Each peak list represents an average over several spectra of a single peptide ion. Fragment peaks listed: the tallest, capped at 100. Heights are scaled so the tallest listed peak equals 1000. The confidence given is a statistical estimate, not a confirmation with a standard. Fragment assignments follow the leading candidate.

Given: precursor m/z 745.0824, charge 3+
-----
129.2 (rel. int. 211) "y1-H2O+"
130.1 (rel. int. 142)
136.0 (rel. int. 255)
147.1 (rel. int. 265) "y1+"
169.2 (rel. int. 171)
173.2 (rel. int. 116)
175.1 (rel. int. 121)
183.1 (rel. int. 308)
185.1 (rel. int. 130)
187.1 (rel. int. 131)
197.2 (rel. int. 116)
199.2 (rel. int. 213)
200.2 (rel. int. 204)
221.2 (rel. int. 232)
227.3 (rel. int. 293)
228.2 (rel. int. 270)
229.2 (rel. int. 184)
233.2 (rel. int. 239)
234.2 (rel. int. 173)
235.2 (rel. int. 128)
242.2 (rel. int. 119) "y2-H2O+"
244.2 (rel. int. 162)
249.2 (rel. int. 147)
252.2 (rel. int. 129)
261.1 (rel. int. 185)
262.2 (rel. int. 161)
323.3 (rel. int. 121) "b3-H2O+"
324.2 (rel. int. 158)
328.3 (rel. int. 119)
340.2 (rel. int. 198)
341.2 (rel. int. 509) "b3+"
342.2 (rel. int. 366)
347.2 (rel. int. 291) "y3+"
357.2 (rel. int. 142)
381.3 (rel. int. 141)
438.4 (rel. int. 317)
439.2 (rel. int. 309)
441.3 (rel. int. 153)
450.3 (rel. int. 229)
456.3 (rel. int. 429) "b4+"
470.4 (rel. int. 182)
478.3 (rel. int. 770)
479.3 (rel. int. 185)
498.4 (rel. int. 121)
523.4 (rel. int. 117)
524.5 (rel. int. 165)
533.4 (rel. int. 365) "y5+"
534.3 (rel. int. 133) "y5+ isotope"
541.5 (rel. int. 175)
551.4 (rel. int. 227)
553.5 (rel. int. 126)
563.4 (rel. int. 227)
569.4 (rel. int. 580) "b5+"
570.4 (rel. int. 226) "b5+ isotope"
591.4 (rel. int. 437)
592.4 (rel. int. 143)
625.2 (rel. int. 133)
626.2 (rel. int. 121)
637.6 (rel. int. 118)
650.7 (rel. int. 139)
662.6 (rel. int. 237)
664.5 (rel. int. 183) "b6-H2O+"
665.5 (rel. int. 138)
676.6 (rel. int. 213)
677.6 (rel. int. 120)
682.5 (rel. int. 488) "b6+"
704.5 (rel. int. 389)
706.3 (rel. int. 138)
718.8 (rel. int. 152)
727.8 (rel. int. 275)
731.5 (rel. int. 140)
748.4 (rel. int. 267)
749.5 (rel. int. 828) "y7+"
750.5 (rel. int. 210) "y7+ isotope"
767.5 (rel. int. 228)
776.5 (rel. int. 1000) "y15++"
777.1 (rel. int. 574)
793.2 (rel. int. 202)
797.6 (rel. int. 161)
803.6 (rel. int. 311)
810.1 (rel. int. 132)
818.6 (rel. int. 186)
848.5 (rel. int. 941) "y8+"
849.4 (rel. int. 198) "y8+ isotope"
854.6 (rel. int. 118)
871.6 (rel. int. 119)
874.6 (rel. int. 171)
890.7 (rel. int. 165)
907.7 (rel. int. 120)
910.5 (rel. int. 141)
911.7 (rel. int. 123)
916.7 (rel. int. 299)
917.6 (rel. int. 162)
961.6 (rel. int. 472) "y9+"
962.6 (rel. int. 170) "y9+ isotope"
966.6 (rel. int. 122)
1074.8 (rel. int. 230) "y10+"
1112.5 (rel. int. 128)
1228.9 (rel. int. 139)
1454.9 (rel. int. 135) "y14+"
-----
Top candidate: QVIDIIPPGPELLVSEGESIK
Reliability: 99%
Lower-ranked matches: none in contention
Mods: none | Intensity explained: 34% | Bonds covered: 12 of 20

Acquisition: Organism: Zea mays. Fragmentation = HCD. Fragment masses are of low resolution, good to about 0.5 m/z.